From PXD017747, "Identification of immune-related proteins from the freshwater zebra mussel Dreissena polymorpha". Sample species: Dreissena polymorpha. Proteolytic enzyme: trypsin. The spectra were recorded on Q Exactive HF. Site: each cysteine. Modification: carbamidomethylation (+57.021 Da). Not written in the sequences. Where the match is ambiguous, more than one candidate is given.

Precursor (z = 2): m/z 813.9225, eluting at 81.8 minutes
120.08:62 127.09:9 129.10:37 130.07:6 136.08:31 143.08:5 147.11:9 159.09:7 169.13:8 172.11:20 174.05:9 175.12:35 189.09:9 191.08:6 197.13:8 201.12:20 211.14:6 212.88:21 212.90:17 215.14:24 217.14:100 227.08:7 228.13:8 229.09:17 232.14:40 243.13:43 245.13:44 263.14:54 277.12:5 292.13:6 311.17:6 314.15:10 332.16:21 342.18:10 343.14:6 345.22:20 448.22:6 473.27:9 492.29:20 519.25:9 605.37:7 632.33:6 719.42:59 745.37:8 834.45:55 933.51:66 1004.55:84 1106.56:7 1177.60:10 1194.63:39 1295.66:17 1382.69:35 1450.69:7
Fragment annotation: 175.12 (y1+), 232.14 (y2+), 345.22 (y3+), 492.29 (y4+), 605.37 (y5+), 719.42 (y6+), 834.45 (y7+), 933.51 (y8+), 1004.55 (y9+), 1194.63 (y10+), 1295.66 (y11+), 1382.69 (y12+), 245.13 (b2+), 332.16 (b3+), 1177.60 (y10-NH3+), 314.15 (b3-H2O+), 217.14 (a2+), 189.09 (int. ST), 201.12 (int. LS), 228.13 (int. NL), 292.13 (int. TW[Trp->Kynurenin]), 120.08 (imm(F)), 159.09 (imm(W))
Possible peptides:
1. MLSTW[Trp->Kynurenin]AVDNLFIGR: very likely
Calculated mass: 1625.8236 Da; Error: +4.2 ppm; Share of listed intensity explained: 65%; Bonds covered: 12 of 13